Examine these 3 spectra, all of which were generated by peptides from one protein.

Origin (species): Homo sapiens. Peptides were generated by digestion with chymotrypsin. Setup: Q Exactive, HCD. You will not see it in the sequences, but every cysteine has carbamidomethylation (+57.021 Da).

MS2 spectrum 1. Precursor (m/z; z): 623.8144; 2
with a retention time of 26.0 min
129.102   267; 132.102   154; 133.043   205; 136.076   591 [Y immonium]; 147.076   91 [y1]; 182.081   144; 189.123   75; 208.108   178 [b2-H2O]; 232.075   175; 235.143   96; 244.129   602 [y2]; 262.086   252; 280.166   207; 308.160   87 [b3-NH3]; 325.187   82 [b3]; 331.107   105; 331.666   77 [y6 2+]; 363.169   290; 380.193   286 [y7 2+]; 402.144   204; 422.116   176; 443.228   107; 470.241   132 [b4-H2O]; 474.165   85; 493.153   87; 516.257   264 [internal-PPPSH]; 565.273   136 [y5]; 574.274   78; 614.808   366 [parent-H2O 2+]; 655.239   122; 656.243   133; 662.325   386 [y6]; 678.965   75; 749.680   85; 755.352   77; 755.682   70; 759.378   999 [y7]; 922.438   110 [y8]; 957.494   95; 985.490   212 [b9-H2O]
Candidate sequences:
1. QPVYPPPSHPQ 99%

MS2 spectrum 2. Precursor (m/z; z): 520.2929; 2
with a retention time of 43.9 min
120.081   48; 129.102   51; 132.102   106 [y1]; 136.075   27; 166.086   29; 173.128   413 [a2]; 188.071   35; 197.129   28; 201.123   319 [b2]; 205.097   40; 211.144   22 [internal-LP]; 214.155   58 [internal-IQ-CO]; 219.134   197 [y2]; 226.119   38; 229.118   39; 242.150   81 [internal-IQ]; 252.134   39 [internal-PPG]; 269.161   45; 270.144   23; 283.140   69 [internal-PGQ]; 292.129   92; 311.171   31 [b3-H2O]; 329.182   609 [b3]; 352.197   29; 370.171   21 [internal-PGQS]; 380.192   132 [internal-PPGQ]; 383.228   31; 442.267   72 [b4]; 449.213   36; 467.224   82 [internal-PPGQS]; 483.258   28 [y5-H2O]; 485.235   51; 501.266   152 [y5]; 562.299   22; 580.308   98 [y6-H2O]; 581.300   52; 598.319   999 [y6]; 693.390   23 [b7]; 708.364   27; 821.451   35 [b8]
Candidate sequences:
1. SIQLPPGQSL 99%

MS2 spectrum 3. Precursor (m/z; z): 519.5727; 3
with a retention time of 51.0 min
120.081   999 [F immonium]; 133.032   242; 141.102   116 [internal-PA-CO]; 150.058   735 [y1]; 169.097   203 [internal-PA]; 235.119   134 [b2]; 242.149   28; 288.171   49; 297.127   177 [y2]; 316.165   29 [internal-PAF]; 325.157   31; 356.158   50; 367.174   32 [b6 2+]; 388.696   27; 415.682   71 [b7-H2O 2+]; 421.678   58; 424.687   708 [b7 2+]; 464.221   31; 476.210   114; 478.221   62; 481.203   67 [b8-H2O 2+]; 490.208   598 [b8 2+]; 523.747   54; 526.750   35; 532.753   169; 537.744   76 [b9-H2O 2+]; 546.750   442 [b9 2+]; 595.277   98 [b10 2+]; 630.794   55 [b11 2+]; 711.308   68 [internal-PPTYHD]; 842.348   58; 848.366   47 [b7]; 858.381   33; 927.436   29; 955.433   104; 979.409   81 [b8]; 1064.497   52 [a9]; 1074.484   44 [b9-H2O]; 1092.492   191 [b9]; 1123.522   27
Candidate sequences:
1. HPPTYHDMLPAFM 99%

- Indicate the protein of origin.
  Protein PRRC2B (PRRC2B, Q5JSZ5).